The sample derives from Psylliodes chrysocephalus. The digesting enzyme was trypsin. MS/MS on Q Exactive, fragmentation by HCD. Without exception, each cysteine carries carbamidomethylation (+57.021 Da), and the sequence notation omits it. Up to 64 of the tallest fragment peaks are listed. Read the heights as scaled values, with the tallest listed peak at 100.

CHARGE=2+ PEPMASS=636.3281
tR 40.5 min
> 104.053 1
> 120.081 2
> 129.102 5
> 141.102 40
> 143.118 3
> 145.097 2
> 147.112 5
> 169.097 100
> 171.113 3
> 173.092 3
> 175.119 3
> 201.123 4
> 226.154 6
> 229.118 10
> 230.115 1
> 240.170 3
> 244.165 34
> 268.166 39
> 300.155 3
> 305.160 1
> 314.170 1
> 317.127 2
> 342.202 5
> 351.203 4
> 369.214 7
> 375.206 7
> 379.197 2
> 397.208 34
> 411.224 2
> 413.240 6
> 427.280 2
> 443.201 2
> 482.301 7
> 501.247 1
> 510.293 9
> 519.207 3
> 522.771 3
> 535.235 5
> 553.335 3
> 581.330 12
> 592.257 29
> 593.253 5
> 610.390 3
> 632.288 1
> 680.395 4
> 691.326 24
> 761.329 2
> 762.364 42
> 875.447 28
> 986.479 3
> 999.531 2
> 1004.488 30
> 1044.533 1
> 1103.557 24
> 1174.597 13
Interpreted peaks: y1 +K (147.112); y2 +P (244.165); y3 +M (375.206); y4 +C (535.235); y5 +G (592.257); y6 +V (691.326); y7 +A (762.364); y8 +L (875.447); y9 +E (1004.488); y10 +V (1103.557); y11 +A (1174.597); b2 +PA (169.097); b3 +V (268.166); b4 +E (397.208); b5 +L (510.293); b6 +A (581.330); b7 +V (680.395); y1-H2O (129.102); y2-H2O (226.154); y9-H2O (986.479); b4-H2O (379.197); a2 (141.102); a3 (240.170); a4 (369.214); a5 (482.301); a6 (553.335); internal-AV-CO (143.118); internal-AV (171.113); internal-VE-CO (201.123); internal-VE (229.118); internal-AVE (300.155); internal-ELA (314.170); internal-VGC (317.127); internal-VEL (342.202); internal-AVEL (413.240); M immonium (104.053)
Rank 1: PAVELAVGCMPK [secure, 99%]
Mods: only the fixed ones | Molecular formula: C55H94N14O16S2 | Theoretical neutral mass: 1270.6414 Da | Mass error: +0.2 ppm | Share of listed intensity explained: 93% | Bond coverage: 11 of 11 | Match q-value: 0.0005 | Protein: Uncharacterized protein (PSYICH_LOCUS2975, A0A9P0CKX7) | Protein positions: 103-114 | Taxon: Psylliodes chrysocephalus | Precursor neutral mass: 1270.642 Da | Residues the ladder does not order: none